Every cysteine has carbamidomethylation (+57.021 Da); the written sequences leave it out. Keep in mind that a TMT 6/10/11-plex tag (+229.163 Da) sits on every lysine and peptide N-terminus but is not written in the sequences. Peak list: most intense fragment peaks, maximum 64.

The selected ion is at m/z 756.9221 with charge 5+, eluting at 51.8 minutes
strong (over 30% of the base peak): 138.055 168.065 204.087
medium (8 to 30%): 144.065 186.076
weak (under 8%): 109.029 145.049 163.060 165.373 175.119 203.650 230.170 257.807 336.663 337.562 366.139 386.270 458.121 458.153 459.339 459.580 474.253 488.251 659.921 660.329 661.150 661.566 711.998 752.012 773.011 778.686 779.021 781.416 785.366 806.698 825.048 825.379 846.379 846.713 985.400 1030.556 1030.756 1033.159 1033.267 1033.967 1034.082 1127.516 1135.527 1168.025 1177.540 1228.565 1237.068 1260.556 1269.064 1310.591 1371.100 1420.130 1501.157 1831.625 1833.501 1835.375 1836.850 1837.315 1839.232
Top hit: RHEEGHM(ox)LNCTCFGQGR plus an N-glycan near 1445 Da; its composition is open, taking the precursor as the M+2 isotope peak, probability 0.90
Precursor neutral mass: 3779.574 Da
Fragment ions: ox HexNAc fragment (138.055); ox HexNAc fragment (144.065); ox HexNAc-2H2O (168.065); y1 (175.119); ox HexNAc-H2O (186.076); ox HexNAc (204.087); cleaved tag (230.170); ox HexHexNAc (366.139); b1 (386.270); b6^2 (488.251); Y0^3 (778.686); Y0^3 iso1 (779.021); b4 (781.416); Y1^3 (846.379); y8 (985.400); Y1^2 (1269.064)

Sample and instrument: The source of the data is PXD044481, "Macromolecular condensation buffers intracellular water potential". This sample is of Mus musculus origin. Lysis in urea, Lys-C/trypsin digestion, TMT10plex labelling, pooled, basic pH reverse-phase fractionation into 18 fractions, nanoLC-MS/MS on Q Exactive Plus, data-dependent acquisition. Experimental condition: material: primary lung fibroblasts; tmt channels: control, hypoosmotic, hyperosmotic, low temperature, high temperature (duplicates) mixed in one run. Cleavage enzyme: trypsin. Fragmentation mode: HCD.